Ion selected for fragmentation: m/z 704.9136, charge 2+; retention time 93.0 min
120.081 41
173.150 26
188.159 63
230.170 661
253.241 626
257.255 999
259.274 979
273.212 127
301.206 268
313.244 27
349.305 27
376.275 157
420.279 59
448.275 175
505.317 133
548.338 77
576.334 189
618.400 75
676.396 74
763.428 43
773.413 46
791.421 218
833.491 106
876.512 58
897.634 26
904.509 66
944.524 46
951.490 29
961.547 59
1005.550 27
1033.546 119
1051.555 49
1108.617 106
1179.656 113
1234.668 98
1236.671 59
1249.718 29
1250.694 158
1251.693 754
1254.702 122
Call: (tmt)-AFQQSIEK(tmt) - confident, 99%
Monoisotopic mass: 1407.8128 Da | Intensity explained: 40% | Source protein: Aminopeptidase (MGAL_10B092216A, A0A8B6HNS1) | Order taken from the database: Q4-S5
Ions assigned: 120.081 imm. F; 230.170 whole tag; 273.212 a1; 301.206 b1; 376.275 y1; 420.279 a2; 448.275 b2; 505.317 y2; 548.338 a3; 576.334 b3; 618.400 y3; 763.428 a5; 773.413 b5-H2O; 791.421 b5; 833.491 y5; 876.512 a6; 904.509 b6; 944.524 y6-NH3; 961.547 y6; 1005.550 a7; 1033.546 b7; 1108.617 y7

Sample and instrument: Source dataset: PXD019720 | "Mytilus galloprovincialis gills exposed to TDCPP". The sample derives from Mytilus galloprovincialis. Sample conditions: run type: fraction series; material: gills; mixed conditions: control, solvent control (acetone) and TDCPP 10 µg/L at 7 and 28 days; extract: high pH reversed-phase peptide fraction; fraction: fraction 5. Proteins were digested with trypsin. Spectra were acquired on LTQ Orbitrap Elite.